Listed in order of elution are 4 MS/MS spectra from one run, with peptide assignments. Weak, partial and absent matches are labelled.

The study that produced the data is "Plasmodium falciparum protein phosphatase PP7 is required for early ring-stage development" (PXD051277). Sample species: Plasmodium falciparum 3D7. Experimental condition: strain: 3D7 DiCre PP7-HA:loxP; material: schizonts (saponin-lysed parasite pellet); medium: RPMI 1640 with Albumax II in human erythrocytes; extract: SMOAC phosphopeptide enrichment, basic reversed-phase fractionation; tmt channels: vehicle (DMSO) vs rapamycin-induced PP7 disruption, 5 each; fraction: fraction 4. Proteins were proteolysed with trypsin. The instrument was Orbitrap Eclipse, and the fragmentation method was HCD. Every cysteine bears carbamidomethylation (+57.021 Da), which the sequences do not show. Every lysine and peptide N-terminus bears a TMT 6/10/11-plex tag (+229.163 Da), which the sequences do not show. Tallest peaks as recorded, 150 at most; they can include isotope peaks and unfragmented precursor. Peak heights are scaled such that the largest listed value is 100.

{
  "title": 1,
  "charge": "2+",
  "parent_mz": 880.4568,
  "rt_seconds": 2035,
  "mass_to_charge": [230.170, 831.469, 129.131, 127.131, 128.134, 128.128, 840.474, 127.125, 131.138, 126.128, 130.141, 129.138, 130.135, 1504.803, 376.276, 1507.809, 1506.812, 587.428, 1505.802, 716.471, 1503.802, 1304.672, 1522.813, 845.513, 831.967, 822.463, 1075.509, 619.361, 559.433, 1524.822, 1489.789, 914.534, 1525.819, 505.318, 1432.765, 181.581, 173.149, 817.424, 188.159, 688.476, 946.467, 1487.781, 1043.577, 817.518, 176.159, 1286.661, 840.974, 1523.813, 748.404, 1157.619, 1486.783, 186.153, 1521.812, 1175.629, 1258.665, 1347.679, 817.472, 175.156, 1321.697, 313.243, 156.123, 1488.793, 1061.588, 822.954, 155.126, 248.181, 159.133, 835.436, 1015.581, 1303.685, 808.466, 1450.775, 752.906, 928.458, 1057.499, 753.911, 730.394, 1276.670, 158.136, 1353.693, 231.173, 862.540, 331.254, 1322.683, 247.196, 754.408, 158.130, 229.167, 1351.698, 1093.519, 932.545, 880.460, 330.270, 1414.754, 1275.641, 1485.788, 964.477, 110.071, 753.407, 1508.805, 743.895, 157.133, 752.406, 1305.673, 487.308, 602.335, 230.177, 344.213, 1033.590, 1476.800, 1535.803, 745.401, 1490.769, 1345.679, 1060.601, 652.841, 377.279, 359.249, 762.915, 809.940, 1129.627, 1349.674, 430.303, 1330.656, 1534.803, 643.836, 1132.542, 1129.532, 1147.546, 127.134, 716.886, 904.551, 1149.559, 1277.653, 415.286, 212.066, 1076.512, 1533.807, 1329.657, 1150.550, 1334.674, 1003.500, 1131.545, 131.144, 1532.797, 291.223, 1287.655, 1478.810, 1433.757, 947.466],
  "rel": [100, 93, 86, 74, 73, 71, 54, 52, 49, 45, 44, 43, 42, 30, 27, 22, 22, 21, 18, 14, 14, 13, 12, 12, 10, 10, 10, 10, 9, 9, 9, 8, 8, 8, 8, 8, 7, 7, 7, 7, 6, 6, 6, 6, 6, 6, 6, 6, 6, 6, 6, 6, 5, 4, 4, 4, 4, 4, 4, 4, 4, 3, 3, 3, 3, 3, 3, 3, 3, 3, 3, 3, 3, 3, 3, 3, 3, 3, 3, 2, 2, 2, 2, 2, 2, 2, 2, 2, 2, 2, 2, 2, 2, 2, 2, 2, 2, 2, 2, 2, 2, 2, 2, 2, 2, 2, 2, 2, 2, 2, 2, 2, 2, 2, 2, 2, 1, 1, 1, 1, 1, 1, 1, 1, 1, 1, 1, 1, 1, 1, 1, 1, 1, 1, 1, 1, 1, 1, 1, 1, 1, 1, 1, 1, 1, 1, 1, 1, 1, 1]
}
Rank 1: KEES(ph)ENEK
Chance of being right: 99%
Mass error: -1.1 ppm
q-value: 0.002
Organism: Plasmodium falciparum
Ion assignments: 376.276: y(1)+, 505.318: y(2)+, 619.361: y(3)+, 748.404: y(4)+, 587.428: b(1)+, 716.471: b(2)+, 845.513: b(3)+, 359.249: y(1)-NH3+, 487.308: y(2)-H2O+, 602.335: y(3)-NH3+, 730.394: y(4)-H2O+, 817.424: y(5)-H3PO4+, 946.467: y(6)-H3PO4+, 1075.509: y(7)-H3PO4+, 914.534: b(4)-H3PO4+, 1043.577: b(5)-H3PO4+, 1157.619: b(6)-H3PO4+, 1286.661: b(7)-H3PO4+, 643.836: b(7)-H3PO4++, 559.433: a(1)+, 688.476: a(2)+, 817.518: a(3)+, 831.469: parent-H3PO4++, 880.460: parent++, 230.170: cleaved tag, 126.128: tag reporter, 127.125: tag reporter, 127.131: tag reporter, 127.134: tag reporter, 128.128: tag reporter, 128.134: tag reporter, 129.131: tag reporter, 129.138: tag reporter, 130.135: tag reporter, 130.141: tag reporter, 131.138: tag reporter, 131.144: tag reporter, 231.173: cleaved tag isotope, 377.279: y(1)+ isotope, 831.967: parent-H3PO4++ isotope, 947.466: y(6)-H3PO4+ isotope, 1076.512: y(7)-H3PO4+ isotope, 1287.655: b(7)-H3PO4+ isotope

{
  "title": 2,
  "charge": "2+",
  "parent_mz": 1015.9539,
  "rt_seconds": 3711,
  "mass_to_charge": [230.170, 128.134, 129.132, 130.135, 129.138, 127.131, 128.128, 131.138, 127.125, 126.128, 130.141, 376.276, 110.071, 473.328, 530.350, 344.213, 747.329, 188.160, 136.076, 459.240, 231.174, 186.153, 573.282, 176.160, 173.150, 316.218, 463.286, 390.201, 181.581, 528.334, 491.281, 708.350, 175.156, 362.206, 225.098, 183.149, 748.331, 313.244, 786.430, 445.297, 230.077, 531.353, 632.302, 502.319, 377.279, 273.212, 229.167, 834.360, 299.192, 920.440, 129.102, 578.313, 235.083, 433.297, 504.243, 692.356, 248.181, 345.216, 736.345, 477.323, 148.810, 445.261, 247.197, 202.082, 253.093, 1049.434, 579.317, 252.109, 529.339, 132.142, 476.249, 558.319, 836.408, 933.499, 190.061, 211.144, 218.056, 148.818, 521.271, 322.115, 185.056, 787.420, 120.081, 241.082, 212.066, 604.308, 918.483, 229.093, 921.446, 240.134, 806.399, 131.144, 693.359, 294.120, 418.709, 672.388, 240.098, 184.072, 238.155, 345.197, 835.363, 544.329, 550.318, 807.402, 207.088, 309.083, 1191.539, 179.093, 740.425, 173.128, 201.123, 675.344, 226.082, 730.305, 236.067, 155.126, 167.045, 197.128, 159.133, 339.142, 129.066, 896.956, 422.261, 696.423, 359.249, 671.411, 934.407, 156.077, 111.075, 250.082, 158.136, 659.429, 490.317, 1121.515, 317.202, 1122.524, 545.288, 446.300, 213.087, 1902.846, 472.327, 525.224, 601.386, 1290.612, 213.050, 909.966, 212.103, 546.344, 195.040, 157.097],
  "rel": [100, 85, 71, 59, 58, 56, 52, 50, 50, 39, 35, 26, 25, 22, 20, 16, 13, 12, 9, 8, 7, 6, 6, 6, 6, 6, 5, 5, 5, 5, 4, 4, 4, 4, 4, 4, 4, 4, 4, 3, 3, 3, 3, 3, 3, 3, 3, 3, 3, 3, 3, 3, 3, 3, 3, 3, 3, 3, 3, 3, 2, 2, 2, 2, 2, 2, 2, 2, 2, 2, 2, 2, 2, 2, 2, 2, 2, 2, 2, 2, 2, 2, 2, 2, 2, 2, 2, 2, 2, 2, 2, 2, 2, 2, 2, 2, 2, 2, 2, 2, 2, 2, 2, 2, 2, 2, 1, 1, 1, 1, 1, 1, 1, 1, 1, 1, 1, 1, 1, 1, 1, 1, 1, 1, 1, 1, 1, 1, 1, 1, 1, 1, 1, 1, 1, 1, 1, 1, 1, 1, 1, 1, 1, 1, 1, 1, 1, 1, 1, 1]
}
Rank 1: NFSNNNSNSVT(ph)S(ph)K
Chance of being right: 30%
Alternative assignments: NFSNNNSNS(ph)VTS(ph)K, probability 30%; NFSNNNS(ph)NSVTS(ph)K, probability 25%; NFSNNNS(ph)NS(ph)VTSK, probability 5%
These differ only in where the modification sits.
Organism: Plasmodium falciparum
Ion assignments (top candidate): 376.276: y(1)+, 344.213: b(1)+, 491.281: b(2)+, 578.313: b(3)+, 692.356: b(4)+, 806.399: b(5)+, 920.440: b(6)+, 1121.515: b(8)+, 359.249: y(1)-NH3+, 445.297: y(2)-H3PO4+, 316.218: a(1)+, 463.286: a(2)+, 550.318: a(3)+, 120.081: imm(F), 230.170: cleaved tag, 126.128: tag reporter, 127.125: tag reporter, 127.131: tag reporter, 128.128: tag reporter, 128.134: tag reporter, 129.132: tag reporter, 129.138: tag reporter, 130.135: tag reporter, 130.141: tag reporter, 131.138: tag reporter, 131.144: tag reporter, 132.142: tag reporter isotope, 231.174: cleaved tag isotope, 345.216: b(1)+ isotope, 377.279: y(1)+ isotope, 446.300: y(2)-H3PO4+ isotope, 693.359: b(4)+ isotope, 807.402: b(5)+ isotope, 921.446: b(6)+ isotope, 1122.524: b(8)+ isotope

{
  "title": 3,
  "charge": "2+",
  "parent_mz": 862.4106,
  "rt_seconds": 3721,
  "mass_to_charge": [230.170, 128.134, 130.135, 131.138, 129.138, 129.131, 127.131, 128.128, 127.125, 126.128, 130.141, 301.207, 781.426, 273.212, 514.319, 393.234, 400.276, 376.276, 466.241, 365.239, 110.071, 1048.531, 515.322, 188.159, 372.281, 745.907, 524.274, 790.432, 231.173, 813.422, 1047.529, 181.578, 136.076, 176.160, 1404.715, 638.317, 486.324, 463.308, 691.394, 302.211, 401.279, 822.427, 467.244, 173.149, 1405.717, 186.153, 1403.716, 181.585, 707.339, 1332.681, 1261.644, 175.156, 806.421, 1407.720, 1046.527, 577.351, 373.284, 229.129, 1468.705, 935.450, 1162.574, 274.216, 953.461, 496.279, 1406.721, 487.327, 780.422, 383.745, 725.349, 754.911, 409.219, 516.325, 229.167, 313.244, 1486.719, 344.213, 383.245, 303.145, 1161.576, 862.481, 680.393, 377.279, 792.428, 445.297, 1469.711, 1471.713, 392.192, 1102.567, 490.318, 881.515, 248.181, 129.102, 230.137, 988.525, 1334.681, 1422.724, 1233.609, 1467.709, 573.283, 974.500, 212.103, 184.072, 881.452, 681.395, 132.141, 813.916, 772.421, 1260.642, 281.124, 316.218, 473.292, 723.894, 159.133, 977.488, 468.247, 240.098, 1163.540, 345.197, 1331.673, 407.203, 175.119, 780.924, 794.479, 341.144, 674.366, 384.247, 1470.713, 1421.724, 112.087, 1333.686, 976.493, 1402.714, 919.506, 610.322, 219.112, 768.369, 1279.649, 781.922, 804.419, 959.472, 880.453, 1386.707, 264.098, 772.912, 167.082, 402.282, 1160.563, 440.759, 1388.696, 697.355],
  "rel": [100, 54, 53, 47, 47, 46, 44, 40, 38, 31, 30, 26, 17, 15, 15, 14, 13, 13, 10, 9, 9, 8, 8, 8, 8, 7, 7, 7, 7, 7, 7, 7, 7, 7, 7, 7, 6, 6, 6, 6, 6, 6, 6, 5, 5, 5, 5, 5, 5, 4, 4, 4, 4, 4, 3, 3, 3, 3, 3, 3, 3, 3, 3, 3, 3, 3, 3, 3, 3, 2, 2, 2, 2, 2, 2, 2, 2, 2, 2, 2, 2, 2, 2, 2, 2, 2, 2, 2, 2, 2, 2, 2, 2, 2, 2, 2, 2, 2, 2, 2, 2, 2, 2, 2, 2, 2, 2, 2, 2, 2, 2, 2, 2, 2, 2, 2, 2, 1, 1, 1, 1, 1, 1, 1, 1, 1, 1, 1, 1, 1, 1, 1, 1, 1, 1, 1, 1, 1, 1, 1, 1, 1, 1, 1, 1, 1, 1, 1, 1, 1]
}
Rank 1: YMNS(ph)IDNNSK
Chance of being right: 99%
Mass error: +0.7 ppm
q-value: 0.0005
Organism: Plasmodium falciparum
Ion assignments: 376.276: y(1)+, 463.308: y(2)+, 577.351: y(3)+, 691.394: y(4)+, 806.421: y(5)+, 919.506: y(6)+, 393.234: b(1)+, 524.274: b(2)+, 638.317: b(3)+, 445.297: y(2)-H2O+, 674.366: y(4)-NH3+, 988.525: y(7)-H3PO4+, 1102.567: y(8)-H3PO4+, 1233.609: y(9)-H3PO4+, 707.339: b(4)-H3PO4+, 935.450: b(6)-H3PO4+, 1163.540: b(8)-H3PO4+, 365.239: a(1)+, 496.279: a(2)+, 610.322: a(3)+, 813.422: parent-H3PO4++, 136.076: imm(Y), 230.170: cleaved tag, 126.128: tag reporter, 127.125: tag reporter, 127.131: tag reporter, 128.128: tag reporter, 128.134: tag reporter, 129.131: tag reporter, 129.138: tag reporter, 130.135: tag reporter, 130.141: tag reporter, 131.138: tag reporter, 132.141: tag reporter isotope, 231.173: cleaved tag isotope, 377.279: y(1)+ isotope

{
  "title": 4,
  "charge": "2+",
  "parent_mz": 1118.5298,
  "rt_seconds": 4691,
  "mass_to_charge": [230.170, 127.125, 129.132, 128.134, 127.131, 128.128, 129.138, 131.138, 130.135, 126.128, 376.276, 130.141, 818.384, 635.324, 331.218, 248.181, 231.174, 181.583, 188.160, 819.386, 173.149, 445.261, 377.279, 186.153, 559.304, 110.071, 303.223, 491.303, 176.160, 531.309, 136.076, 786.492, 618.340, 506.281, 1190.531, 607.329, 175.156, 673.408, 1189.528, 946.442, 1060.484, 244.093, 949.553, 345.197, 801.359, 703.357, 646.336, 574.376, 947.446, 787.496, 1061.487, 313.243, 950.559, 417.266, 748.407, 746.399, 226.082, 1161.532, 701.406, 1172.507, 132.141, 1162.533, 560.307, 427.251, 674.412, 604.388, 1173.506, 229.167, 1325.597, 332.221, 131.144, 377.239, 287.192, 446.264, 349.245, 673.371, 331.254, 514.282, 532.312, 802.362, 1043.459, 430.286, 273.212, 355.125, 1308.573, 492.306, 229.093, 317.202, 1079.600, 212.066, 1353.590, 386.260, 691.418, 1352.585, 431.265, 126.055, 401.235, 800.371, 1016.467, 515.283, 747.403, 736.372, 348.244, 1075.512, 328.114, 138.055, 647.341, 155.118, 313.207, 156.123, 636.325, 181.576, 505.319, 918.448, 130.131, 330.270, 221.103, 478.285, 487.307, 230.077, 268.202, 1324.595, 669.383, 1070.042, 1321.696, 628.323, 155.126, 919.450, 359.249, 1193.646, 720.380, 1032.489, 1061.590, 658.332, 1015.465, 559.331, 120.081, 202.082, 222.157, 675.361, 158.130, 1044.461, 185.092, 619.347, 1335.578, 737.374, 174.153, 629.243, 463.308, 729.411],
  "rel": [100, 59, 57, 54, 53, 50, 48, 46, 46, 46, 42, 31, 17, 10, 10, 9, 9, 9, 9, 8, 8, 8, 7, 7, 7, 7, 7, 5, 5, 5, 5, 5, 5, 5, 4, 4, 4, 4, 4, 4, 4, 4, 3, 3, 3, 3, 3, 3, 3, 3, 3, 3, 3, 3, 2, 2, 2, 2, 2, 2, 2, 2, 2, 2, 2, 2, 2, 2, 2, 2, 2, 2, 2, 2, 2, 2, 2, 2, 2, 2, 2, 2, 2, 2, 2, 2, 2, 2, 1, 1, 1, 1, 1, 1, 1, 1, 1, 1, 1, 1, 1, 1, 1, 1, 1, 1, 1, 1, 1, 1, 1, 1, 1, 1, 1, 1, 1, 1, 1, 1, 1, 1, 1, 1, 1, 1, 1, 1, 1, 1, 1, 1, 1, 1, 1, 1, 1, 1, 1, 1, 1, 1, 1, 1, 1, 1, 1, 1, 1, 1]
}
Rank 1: TNNSGDQNEYIS(ph)LDK
Chance of being right: 99%
Mass error: -0.5 ppm
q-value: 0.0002
Organism: Plasmodium falciparum
Ion assignments: 376.276: y(1)+, 491.303: y(2)+, 604.388: y(3)+, 331.218: b(1)+, 445.261: b(2)+, 559.304: b(3)+, 646.336: b(4)+, 703.357: b(5)+, 818.384: b(6)+, 946.442: b(7)+, 1060.484: b(8)+, 1189.528: b(9)+, 1352.585: b(10)+, 359.249: y(1)-NH3+, 673.408: y(4)-H3PO4+, 786.492: y(5)-H3PO4+, 949.553: y(6)-H3PO4+, 427.251: b(2)-H2O+, 628.323: b(4)-H2O+, 800.371: b(6)-H2O+, 801.359: b(6)-NH3+, 1043.459: b(8)-NH3+, 1172.507: b(9)-NH3+, 303.223: a(1)+, 417.266: a(2)+, 531.309: a(3)+, 618.340: a(4)+, 675.361: a(5)+, 918.448: a(7)+, 1032.489: a(8)+, 1161.532: a(9)+, 1324.595: a(10)+, 136.076: imm(Y), 230.170: cleaved tag, 126.128: tag reporter, 127.125: tag reporter, 127.131: tag reporter, 128.128: tag reporter, 128.134: tag reporter, 129.132: tag reporter, 129.138: tag reporter, 130.131: tag reporter, 130.135: tag reporter, 130.141: tag reporter, 131.138: tag reporter, 131.144: tag reporter, 132.141: tag reporter isotope, 231.174: cleaved tag isotope, 332.221: b(1)+ isotope, 377.279: y(1)+ isotope, 446.264: b(2)+ isotope, 492.306: y(2)+ isotope, 532.312: a(3)+ isotope, 560.307: b(3)+ isotope, 619.347: a(4)+ isotope, 647.341: b(4)+ isotope, 674.412: y(4)-H3PO4+ isotope, 787.496: y(5)-H3PO4+ isotope, 802.362: b(6)-NH3+ isotope, 819.386: b(6)+ isotope, 919.450: a(7)+ isotope, 947.446: b(7)+ isotope, 950.559: y(6)-H3PO4+ isotope, 1044.461: b(8)-NH3+ isotope, 1061.487: b(8)+ isotope, 1162.533: a(9)+ isotope, 1173.506: b(9)-NH3+ isotope, 1190.531: b(9)+ isotope, 1353.590: b(10)+ isotope